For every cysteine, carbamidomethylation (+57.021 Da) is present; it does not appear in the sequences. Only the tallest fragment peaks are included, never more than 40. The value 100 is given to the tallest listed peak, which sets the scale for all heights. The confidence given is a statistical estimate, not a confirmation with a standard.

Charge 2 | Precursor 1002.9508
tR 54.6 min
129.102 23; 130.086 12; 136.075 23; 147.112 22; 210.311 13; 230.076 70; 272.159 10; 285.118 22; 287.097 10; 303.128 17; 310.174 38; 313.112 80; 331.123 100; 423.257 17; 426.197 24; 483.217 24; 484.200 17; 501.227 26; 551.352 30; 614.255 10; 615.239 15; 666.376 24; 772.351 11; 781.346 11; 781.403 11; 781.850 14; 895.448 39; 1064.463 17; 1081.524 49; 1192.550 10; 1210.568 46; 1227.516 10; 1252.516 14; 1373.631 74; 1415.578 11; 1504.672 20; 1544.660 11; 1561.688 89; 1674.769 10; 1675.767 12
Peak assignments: 147.112 -> y1+ +K | 310.174 -> y2+ +Y | 423.257 -> y3+ +L | 551.352 -> y4+ +K | 666.376 -> y5+ +D | 781.403 -> y6+ +D | 895.448 -> y7+ +N | 1081.524 -> y8+ +W | 1210.568 -> y9+ +E | 1373.631 -> y10+ +Y | 1504.672 -> y11+ +M | 1561.688 -> y12+ +G | 781.346 -> y12++ | 1674.769 -> y13+ +L | 230.076 -> b2+ +DN | 331.123 -> b3+ +T | 501.227 -> b5+ +LG | 129.102 -> y1-H2O+ | 130.086 -> y1-NH3+ | 1192.550 -> y9-H2O+ | 1544.660 -> y12-NH3+ | 772.351 -> y12-H2O++ | 313.112 -> b3-H2O+ | 426.197 -> b4-H2O+ | 483.217 -> b5-H2O+ | 484.200 -> b5-NH3+ | 614.255 -> b6-H2O+ | 615.239 -> b6-NH3+ | 303.128 -> a3+ | 272.159 -> internal-TLG | 136.075 -> imm Y | 781.850 -> y12++ iso1 | 1675.767 -> y13+ iso1
ID: DNTLGMYEWNDDKLYK
Probability: 99%
Mods: none | Molecular formula: C89H129N21O30S | Monoisotopic mass: 2003.8935 Da | Matched intensity: 91% | Cleavages seen: 14 of 15 | Order taken from the database: D1-N2

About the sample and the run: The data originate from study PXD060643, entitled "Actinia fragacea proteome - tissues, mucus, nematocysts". The sample comes from Actinia fragacea. Sample conditions: extract: SDT buffer protein extract, trypsin digest. Proteolysis was carried out with trypsin. The instrument in this experiment was Q Exactive HF.